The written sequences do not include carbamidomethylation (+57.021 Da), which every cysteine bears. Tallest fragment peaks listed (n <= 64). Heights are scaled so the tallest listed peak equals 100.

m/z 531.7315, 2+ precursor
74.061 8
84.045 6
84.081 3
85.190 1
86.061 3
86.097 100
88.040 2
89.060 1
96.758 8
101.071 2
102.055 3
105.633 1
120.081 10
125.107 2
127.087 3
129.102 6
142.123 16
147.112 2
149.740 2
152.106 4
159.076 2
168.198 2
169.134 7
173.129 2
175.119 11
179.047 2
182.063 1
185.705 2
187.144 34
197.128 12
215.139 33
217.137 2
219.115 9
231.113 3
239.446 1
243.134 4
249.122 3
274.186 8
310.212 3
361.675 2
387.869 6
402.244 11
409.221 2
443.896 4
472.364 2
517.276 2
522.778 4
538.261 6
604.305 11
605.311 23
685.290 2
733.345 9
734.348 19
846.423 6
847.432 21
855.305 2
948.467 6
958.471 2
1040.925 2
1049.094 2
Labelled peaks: 175.119: y1 +R | 409.221: y3 +FS | 538.261: y4 +E | 685.290: y5 +M[+15.9949] | 102.055: a1 | 249.122: a2 | 74.061: immonium T | 84.045: immonium E-H2O | 120.081: immonium F
Peptide call: EFTM[+15.9949]EFSR, probable, 90%
PTMs: oxidation on M4
Formula: C46H67N11O16S
Calculated monoisotopic mass: 1061.4488 Da
Matched intensity: 11%
Cleavages seen: 4 of 7
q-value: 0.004
Neutral mass: 1061.448 Da
Residues whose order the peaks leave open: E1-T3, F6-S7

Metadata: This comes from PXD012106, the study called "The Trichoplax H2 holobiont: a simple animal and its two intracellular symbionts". Sample organism: Trichoplax sp. H2. Experimental condition: material: whole animals. The proteins were cleaved with trypsin. Fragmentation by HCD; spectra measured on Q Exactive.